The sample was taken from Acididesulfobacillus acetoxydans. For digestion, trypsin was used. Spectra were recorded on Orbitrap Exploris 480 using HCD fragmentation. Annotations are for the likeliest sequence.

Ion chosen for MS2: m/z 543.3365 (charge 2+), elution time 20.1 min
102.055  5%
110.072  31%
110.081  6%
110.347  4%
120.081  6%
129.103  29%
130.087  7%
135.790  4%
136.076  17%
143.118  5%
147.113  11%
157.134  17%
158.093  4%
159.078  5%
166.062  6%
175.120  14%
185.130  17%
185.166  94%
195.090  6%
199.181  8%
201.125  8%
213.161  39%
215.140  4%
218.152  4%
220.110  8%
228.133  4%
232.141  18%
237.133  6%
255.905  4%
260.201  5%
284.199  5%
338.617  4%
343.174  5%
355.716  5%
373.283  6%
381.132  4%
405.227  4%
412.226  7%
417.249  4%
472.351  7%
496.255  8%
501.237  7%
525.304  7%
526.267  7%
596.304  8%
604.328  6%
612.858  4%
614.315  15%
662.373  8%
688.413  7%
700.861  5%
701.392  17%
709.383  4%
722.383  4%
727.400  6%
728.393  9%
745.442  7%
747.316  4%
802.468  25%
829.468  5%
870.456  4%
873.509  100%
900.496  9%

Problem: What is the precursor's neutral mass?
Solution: It is 1084.658 Da, since (m/z − 1.00728) × 2 gives that value.

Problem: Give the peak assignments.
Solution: {"147.113": "y1", "260.201": "y2", "373.283": "y3", "472.351": "y4", "745.442": "y7", "802.468": "y8", "873.509": "y9", "213.161": "b2", "284.199": "b3", "614.315": "b7", "129.103": "y1-H2O", "130.087": "y1-NH3", "596.304": "b7-H2O", "185.166": "a2", "157.134": "internal IA-CO", "159.078": "internal GT", "185.130": "internal IA"}

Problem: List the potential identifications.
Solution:
- VIAGGTDVLIK (0.99)